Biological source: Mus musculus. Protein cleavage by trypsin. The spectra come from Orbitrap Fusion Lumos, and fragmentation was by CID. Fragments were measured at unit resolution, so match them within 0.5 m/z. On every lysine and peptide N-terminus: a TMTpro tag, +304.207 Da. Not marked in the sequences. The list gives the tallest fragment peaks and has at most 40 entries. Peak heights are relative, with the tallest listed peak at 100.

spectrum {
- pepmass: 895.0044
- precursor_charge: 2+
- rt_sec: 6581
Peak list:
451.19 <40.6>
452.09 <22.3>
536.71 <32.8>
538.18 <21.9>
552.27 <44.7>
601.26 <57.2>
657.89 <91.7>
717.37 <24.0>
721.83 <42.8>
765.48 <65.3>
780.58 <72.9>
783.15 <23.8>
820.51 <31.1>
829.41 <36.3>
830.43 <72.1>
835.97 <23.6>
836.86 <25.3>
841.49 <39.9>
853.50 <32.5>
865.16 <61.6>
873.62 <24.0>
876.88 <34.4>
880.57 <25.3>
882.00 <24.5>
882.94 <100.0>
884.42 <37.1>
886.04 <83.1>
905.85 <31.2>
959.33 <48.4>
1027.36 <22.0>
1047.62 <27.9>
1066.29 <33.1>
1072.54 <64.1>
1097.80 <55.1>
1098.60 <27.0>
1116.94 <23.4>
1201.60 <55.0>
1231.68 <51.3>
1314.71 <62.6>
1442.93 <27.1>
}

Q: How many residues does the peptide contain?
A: It has 13 residues.

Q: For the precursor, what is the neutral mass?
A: Neutral mass = 2 × (m/z − 1.00728) = 1787.994 Da.

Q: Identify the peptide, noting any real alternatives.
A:
  NVQALEIELQSQL: high, 99%

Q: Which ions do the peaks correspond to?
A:
717.37,b4 or y6
830.43,y7 or b5
886.04,precursor-H2O++
959.33,y8
1072.54,y9
1201.60,b8
1314.71,b9
1442.93,b10

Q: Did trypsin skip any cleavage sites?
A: Missed cleavages: none.

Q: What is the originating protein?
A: Keratin, type I cytoskeletal 10 (KRT10, P13645, Homo sapiens), residues 371 to 383.

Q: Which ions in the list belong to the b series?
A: b8, b9 and b10.

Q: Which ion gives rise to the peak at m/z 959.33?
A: It is y8 at m/z 959.33: the last 8 residues (EIELQSQL), charge 1+.